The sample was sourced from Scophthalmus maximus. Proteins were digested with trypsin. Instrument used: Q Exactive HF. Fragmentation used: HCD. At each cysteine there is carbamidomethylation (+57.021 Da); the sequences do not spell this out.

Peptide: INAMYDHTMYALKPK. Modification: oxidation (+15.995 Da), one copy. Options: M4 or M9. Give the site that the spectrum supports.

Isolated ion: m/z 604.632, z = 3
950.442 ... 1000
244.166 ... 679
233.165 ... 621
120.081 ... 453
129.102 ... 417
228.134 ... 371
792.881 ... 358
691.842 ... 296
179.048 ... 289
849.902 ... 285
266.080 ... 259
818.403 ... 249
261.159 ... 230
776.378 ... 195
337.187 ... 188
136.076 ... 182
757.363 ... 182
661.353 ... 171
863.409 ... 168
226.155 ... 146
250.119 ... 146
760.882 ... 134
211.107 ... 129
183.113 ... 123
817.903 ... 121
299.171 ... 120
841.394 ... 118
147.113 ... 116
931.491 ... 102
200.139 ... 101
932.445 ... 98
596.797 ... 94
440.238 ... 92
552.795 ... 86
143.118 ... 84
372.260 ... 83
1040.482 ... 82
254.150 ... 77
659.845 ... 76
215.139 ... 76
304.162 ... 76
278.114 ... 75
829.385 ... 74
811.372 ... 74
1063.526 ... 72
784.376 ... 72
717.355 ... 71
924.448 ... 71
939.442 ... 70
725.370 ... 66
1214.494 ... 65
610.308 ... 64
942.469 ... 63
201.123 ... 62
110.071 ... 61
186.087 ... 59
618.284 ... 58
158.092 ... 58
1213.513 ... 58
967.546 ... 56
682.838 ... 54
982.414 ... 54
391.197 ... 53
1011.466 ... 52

The modified residue is M9: INAMYDHTM[+15.9949]YALKPK. Localization to M9 is in line with y9^2 at 552.795, y10^2 at 610.308 and y11^2 at 691.842; localization to M4 is not.

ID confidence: high, 99%
Fragment ions: [(147.113, "y1"), (244.166, "y2"), (372.260, "y3"), (552.795, "y9^2"), (610.308, "y10^2"), (691.842, "y11^2"), (757.363, "y12^2"), (792.881, "y13^2"), (849.902, "y14^2"), (228.134, "b2"), (299.171, "b3"), (129.102, "y1-H2O"), (226.155, "y2-H2O"), (659.845, "y11-CH4SO^2"), (682.838, "y11-H2O^2"), (760.882, "y13-CH4SO^2"), (817.903, "y14-CH4SO^2"), (841.394, "y14-NH3^2"), (211.107, "b2-NH3"), (200.139, "a2"), (110.071, "H immonium"), (136.076, "Y immonium")]